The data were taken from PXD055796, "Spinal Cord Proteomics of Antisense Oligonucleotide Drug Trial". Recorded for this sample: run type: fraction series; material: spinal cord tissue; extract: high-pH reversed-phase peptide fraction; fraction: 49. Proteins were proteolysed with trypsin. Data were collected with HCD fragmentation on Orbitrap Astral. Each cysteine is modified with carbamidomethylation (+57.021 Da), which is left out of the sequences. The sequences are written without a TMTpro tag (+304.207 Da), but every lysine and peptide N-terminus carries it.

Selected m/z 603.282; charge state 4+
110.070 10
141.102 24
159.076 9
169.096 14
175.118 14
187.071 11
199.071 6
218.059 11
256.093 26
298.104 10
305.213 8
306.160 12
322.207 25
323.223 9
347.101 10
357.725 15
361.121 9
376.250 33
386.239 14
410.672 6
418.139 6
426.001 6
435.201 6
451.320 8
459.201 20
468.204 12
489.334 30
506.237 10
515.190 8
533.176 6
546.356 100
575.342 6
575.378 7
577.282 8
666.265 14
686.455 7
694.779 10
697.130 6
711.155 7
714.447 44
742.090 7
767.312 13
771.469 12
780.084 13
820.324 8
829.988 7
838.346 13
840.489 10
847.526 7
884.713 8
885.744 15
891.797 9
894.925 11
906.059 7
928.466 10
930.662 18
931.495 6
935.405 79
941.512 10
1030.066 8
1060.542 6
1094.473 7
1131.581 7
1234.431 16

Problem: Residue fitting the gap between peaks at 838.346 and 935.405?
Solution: The interval measures 97.059 and matches proline (P), residue mass 97.053.

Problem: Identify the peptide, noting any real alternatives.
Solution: ALGPAGCEADASAPATCAEMR
Reliability: very high, 99%

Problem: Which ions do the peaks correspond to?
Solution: 141.102 -> int. PA-CO; 159.076 -> int. AS; 169.096 -> int. PA; 175.118 -> y1; 187.071 -> int. AD; 218.059 -> int. GC; 305.213 -> cleaved tag; 306.160 -> y2; 347.101 -> int. GCE; 376.250 -> b1; 410.672 -> y7-H2O^2; 418.139 -> int. AGCE; 435.201 -> y3; 459.201 -> y8-H2O^2; 468.204 -> y8^2; 489.334 -> b2; 506.237 -> y4; 515.190 -> int. PAGCE; 546.356 -> b3; 666.265 -> y5; 686.455 -> a5; 714.447 -> b5; 767.312 -> y6; 771.469 -> b6; 820.324 -> y15^2; 838.346 -> y7; 931.495 -> b7; 935.405 -> y8; 1060.542 -> b8; 1131.581 -> b9

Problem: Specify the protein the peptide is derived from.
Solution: Agrin (AGRN, O00468), residues 885 to 905.

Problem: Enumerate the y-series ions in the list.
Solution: y1, y2, y3, y4, y5, y6, y7, y8 and y15.

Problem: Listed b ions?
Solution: b1, b2, b3, b5, b6, b7, b8 and b9.